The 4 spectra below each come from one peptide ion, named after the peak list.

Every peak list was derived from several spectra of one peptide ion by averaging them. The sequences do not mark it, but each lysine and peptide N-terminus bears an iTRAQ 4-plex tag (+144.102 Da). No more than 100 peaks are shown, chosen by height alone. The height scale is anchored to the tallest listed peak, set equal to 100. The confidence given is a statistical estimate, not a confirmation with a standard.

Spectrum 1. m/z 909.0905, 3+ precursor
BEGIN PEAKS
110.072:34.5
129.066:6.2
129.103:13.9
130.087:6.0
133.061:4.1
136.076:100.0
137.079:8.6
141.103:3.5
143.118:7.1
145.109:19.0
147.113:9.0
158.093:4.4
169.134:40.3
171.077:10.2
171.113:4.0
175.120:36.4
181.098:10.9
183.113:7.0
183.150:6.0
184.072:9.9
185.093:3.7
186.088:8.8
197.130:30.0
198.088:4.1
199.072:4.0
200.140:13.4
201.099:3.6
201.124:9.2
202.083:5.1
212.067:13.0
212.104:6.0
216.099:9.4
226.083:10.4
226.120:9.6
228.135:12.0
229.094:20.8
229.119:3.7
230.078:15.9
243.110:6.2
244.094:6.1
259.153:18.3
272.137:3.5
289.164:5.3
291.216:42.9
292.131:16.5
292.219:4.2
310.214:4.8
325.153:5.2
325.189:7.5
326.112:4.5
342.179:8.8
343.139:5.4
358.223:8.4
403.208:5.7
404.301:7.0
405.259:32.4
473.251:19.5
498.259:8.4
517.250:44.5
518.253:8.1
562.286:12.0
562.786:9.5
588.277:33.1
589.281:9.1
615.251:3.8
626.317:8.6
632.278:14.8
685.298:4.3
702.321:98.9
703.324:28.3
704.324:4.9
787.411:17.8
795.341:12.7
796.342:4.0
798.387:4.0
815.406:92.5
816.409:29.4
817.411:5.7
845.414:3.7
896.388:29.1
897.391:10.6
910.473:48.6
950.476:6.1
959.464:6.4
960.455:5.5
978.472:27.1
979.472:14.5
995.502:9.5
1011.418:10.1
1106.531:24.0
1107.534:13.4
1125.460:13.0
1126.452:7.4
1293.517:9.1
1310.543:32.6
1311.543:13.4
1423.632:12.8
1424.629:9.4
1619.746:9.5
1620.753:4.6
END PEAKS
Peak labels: y1 = 175.120, y2 = 289.164, y3 = 403.208, y4 = 517.250, y5 = 632.278, y6 = 795.341, y7 = 896.388, y8 = 1011.418, y9 = 1125.460, y11 = 1310.543, y12 = 1423.632, y14 = 1619.746, b1 = 259.153, b2 = 358.223, b3 = 473.251, b4 = 588.277, b5 = 702.321, b6 = 815.406, b7 = 978.472, b8 = 1106.531, y1-NH3 = 158.093, y2-NH3 = 272.137, y5-NH3 = 615.251, y11-NH3 = 1293.517, b5-NH3 = 685.298, b7-H2O = 960.455, a6 = 787.411, a7 = 950.476, IG-CO internal = 143.118, PV-CO internal = 169.134, IG internal = 171.113, GQ internal = 186.088, PV internal = 197.130, NI-CO internal = 200.140, NN-CO internal = 201.099, DN-CO internal = 202.083, QP internal = 226.120, NI internal = 228.135, NN internal = 229.094, DN internal = 230.078, QN internal = 243.110, YQ internal = 292.131, PVI internal = 310.214, QPV internal = 325.189, NNN internal = 343.139, imm Y = 136.076, intact tag = 145.109, imm Y isotope = 137.079, y4 isotope = 518.253, b4 isotope = 589.281, b5 isotope = 703.324, b5 2nd isotope = 704.324, y6 isotope = 796.342, b6 isotope = 816.409, b6 2nd isotope = 817.411, y7 isotope = 897.391, b7 isotope = 979.472, b8 isotope = 1107.534, y9 isotope = 1126.452, y11 isotope = 1311.543, y12 isotope = 1424.629, y14 isotope = 1620.753
Proposed peptide: NVDDNIYQPVIGQNDTYDNNNR
Assignment confidence: 0.99
Could also be: none close
Cleavages seen: 19 of 21
Order taken from the database: P9-V10, G12-Q13

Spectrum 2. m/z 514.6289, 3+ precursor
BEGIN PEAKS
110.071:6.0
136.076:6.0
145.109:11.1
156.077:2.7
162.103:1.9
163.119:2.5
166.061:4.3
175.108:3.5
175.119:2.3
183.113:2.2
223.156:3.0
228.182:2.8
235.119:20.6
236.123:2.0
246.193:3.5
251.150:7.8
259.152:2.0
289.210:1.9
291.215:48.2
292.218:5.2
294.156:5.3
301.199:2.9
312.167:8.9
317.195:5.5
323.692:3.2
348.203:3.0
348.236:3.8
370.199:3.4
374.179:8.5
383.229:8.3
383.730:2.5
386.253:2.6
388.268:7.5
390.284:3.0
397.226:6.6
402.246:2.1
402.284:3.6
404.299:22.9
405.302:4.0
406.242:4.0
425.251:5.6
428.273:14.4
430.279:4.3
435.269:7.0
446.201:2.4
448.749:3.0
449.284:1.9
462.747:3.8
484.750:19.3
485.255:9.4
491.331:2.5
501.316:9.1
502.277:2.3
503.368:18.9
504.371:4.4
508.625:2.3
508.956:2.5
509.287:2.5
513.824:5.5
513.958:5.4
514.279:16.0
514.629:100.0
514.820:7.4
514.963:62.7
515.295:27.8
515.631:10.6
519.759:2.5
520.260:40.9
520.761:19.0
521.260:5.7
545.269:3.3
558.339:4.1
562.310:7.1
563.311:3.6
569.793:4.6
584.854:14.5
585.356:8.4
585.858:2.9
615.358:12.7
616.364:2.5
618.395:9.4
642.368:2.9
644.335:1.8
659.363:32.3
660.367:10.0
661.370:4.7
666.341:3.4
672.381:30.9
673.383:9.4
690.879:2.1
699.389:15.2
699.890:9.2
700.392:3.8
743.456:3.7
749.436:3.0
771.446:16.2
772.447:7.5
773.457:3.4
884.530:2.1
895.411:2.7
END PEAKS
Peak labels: y1 = 291.215, y2 = 404.299, y3 = 503.368, y4 = 618.395, y5 = 749.436, y7++ = 584.854, y8++ = 642.368, b1 = 259.152, b2 = 374.179, b3++ = 323.692, b4++ = 397.226, b5++ = 462.747, b6++ = 520.260, b7++ = 569.793, precursor-H2O+++ = 508.625, precursor-NH3+++ = 508.956, precursor+++ = 514.629, precursor++ = 771.446, DKFM internal = 666.341, intact tag = 145.109, y1 isotope = 292.218, y2 isotope = 405.302, y3 isotope = 504.371, precursor-NH3+++ isotope = 509.287, precursor+++ isotope = 514.963, precursor+++ 2nd isotope = 515.295, precursor+++ 3rd isotope = 515.631, b6++ isotope = 520.761, b6++ 2nd isotope = 521.260, y7++ isotope = 585.356, y7++ 2nd isotope = 585.858
Proposed peptide: NDKFMDVLK
Assignment confidence: 0.99
Could also be: none close
Cleavages seen: 8 of 8
Order taken from the database: none

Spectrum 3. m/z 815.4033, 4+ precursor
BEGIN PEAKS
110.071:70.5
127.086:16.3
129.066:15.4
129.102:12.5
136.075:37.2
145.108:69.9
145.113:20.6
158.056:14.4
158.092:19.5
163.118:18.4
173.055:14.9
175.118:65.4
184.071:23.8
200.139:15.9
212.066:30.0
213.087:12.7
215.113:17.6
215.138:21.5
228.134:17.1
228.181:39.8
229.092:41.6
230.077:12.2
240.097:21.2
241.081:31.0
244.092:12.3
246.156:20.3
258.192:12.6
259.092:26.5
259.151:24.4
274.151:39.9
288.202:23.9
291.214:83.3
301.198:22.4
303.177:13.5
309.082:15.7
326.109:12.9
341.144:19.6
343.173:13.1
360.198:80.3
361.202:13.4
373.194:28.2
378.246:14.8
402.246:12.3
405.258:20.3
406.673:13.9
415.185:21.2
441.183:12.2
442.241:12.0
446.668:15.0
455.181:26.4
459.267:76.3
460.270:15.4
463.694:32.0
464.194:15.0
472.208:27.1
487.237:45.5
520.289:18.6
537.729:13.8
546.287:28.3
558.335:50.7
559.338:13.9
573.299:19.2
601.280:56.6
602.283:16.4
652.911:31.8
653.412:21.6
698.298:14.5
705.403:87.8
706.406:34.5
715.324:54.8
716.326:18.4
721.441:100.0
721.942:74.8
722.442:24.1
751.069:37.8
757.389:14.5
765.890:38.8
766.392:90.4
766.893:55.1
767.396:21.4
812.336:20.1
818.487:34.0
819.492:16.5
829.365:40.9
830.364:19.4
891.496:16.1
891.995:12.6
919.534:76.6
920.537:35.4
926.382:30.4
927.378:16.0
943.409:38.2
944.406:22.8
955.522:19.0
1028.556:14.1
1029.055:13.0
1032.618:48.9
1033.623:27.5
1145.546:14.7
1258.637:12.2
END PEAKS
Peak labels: y1 = 175.118, y3 = 303.177, y4 = 360.198, y5 = 459.267, y6 = 558.335, y7 = 705.403, y8 = 818.487, y9 = 919.534, y10 = 1032.618, y11++ = 652.911, y12++ = 721.441, y17++ = 1028.556, b1 = 259.151, b2 = 373.194, b3 = 487.237, b4 = 601.280, b5 = 715.324, b6 = 829.365, b7 = 943.409, y1-NH3 = 158.092, y2-NH3 = 215.113, y4-NH3 = 343.173, y5-NH3 = 442.241, y15-NH3++ = 891.496, y16-NH3++ = 955.522, b5-NH3 = 698.298, b6-NH3 = 812.336, b7-NH3 = 926.382, GA internal = 129.066, IT internal = 215.138, VGA internal = 228.134, NN internal = 229.092, ND internal = 230.077, EE-H2O internal = 241.081, EE internal = 259.092, imm H = 110.071, intact tag = 145.108, y4 isotope = 361.202, y5 isotope = 460.270, y6 isotope = 559.338, b4 isotope = 602.283, y11++ isotope = 653.412, y7 isotope = 706.406, b5 isotope = 716.326, y12++ isotope = 721.942, y12++ 2nd isotope = 722.442, y8 isotope = 819.492, b6 isotope = 830.364, y15-NH3++ isotope = 891.995, y9 isotope = 920.537, b7-NH3 isotope = 927.378, b7 isotope = 944.406, y17++ isotope = 1029.055, y10 isotope = 1033.623
Proposed peptide: NNNNNNNMEEQQNDHKITIFVVGAGR
Assignment confidence: 0.99
Could also be: none close
Cleavages seen: 19 of 25
Order taken from the database: M8-E9, E10-D14, A24-G25

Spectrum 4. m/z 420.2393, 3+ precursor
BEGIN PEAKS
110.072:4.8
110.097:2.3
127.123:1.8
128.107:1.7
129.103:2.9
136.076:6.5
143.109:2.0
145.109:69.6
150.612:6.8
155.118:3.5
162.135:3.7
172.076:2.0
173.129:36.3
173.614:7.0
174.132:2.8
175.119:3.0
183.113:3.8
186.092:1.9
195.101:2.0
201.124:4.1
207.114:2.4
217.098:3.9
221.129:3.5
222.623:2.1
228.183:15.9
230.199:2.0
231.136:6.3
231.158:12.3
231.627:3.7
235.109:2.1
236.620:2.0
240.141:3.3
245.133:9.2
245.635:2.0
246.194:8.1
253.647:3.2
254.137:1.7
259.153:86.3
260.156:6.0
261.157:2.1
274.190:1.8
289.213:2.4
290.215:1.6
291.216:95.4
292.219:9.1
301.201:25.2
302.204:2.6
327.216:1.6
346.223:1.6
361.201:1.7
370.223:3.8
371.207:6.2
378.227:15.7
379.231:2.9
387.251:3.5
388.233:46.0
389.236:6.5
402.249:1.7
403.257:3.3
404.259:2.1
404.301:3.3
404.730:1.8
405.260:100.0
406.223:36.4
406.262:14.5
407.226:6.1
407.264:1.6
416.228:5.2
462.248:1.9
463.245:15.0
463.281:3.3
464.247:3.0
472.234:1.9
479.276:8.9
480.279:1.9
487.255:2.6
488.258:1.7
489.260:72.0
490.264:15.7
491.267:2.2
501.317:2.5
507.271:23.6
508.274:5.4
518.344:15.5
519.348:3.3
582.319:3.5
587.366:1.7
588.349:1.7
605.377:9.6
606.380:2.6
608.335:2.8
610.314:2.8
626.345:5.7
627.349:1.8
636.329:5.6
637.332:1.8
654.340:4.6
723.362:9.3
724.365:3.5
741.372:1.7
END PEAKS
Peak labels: y1 = 291.216, y2 = 405.260, y3 = 518.344, y4 = 605.377, b1 = 259.153, b2 = 406.223, b3 = 507.271, b4 = 654.340, b5 = 741.372, y1-NH3 = 274.190, y2-H2O = 387.251, y2-NH3 = 388.233, y3-NH3 = 501.317, y4-H2O = 587.366, y4-NH3 = 588.349, b3-H2O = 489.260, b4-H2O = 636.329, b5-H2O = 723.362, a1 = 231.158, a2 = 378.227, a3 = 479.276, a4 = 626.345, SL-CO internal = 173.129, SL-H2O internal = 183.113, SL internal = 201.124, FS-CO internal = 207.114, FS-H2O internal = 217.098, FS internal = 235.109, intact tag = 145.109, SL-CO internal isotope = 174.132, b1 isotope = 260.156, b1 2nd isotope = 261.157, y1 isotope = 292.219, a2 isotope = 379.231, y2-NH3 isotope = 389.236, y2 isotope = 406.262, b2 isotope = 407.226, y2 2nd isotope = 407.264, a3 isotope = 480.279, b3-H2O isotope = 490.264, b3-H2O 2nd isotope = 491.267, b3 isotope = 508.274, y3 isotope = 519.348, y4 isotope = 606.380, a4 isotope = 627.349, b4-H2O isotope = 637.332, b5-H2O isotope = 724.365
Proposed peptide: NFTFSLNK
Assignment confidence: 0.99
Could also be: none close
Cleavages seen: 7 of 7
Order taken from the database: none

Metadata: Organism: Plasmodium falciparum. Tandem mass spectra were obtained by HCD.